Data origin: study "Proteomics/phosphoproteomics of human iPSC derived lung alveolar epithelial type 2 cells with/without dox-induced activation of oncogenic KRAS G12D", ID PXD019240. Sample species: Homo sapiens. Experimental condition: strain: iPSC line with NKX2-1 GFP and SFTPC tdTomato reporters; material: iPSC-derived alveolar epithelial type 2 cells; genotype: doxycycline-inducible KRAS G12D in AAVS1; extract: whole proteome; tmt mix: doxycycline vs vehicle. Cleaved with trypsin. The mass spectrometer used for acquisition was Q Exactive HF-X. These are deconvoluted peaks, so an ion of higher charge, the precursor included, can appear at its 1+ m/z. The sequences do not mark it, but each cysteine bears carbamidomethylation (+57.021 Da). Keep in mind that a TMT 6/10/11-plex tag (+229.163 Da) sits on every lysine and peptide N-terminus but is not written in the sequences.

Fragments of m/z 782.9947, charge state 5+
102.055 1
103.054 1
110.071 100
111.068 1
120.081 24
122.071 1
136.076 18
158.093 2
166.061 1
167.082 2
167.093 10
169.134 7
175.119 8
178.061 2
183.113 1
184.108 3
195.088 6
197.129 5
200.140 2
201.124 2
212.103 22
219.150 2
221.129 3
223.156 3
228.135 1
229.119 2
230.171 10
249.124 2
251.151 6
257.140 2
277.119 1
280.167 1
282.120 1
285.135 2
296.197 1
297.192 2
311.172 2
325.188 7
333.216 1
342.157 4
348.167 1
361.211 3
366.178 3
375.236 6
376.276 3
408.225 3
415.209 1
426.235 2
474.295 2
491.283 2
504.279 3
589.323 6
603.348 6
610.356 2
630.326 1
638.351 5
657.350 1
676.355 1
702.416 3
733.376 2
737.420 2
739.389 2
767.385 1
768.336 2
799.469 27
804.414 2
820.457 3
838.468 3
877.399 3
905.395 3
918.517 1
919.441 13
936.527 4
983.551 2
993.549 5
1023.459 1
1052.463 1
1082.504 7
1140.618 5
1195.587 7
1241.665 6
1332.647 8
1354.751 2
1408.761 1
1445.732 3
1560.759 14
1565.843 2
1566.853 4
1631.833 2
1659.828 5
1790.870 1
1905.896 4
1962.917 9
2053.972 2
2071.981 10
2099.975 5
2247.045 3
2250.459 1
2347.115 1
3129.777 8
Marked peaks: 175.119 y1, 375.236 y3, 504.279 y4, 603.348 y5, 702.416 y6, 799.469 y7, 936.527 y8, 993.549 y9, 1140.618 y10, 1241.665 y11, 1354.751 y12, 1565.843 y14, 361.211 b1, 474.295 b2, 589.323 b3, 676.355 b4, 733.376 b5, 804.414 b6, 919.441 b7, 1082.504 b8, 1195.587 b9, 1332.647 b10, 1445.732 b11, 1560.759 b12, 1659.828 b13, 1790.870 b14, 1905.896 b15, 1962.917 b16, 2099.975 b17, 2247.045 b18, 158.093 y1-17, 918.517 y8-18, 333.216 a1, 1631.833 a13, 2071.981 a17, 167.093 internal-GH-28, 169.134 internal-VP-28, 183.113 internal-SL-18, 184.108 internal-PN-28, 195.088 internal-GH, 197.129 internal-VP, 200.140 internal-NI-28, 201.124 internal-SL, 212.103 internal-PN, 221.129 internal-TF-28, 223.156 internal-LH-28, 228.135 internal-NI, 229.119 internal-LD, 249.124 internal-TF, 251.151 internal-LH, 257.140 internal-HF-28, 285.135 internal-HF, 296.197 internal-PVV, 311.172 internal-VPN, 325.188 internal-PNI, 342.157 internal-GHF, 366.178 internal-HLD, 426.235 internal-PNIT, 630.326 internal-PNITFG, 102.055 immonium E, 110.071 immonium H, 120.081 immonium F, 136.076 immonium Y, 230.171 tag ion
Top candidate: MLDSGADYLHLDVMDGHFVPNITFGHPVVESLR
Confidence in the match: secure
Monoisotopic mass: 3909.9385 Da
Cleavages seen: 30 of 32
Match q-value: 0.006